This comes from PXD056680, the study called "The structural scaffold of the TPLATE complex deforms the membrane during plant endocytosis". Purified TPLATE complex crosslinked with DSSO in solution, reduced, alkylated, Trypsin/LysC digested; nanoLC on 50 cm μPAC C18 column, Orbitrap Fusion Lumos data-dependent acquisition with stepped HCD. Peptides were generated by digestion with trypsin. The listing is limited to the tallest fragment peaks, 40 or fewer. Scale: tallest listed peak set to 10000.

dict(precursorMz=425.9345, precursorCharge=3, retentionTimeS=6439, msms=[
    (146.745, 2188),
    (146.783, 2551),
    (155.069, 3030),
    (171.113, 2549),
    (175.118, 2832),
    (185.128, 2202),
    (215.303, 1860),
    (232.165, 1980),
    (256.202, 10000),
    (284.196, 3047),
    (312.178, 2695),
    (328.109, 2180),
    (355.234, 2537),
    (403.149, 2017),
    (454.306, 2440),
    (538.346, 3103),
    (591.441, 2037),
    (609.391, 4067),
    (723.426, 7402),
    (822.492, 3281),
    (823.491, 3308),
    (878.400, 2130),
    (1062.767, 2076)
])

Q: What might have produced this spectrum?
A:
#1 [Carbamidomethyl]-LLAVVNALLHR (85%)

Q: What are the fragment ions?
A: b1 (171.113); y1 (175.118); int(LA) (185.128); a2 (256.202); b2 (284.196); y2 (312.178); b3 (355.234); b4 (454.306); y4 (538.346); y6 (723.426); y7 (822.492); y7 isotope (823.491)

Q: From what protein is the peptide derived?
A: (thale cress) hypothetical protein (AT9943_LOCUS17649, A0A7G2F699), residues 3757 to 3767 (other genes whose proteins hold it: 10).

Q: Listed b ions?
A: b1, b2, b3 and b4.

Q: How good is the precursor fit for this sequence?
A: Expected m/z 425.9347; deviation -0.5 ppm.

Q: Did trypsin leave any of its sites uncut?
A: Missed sites: 0.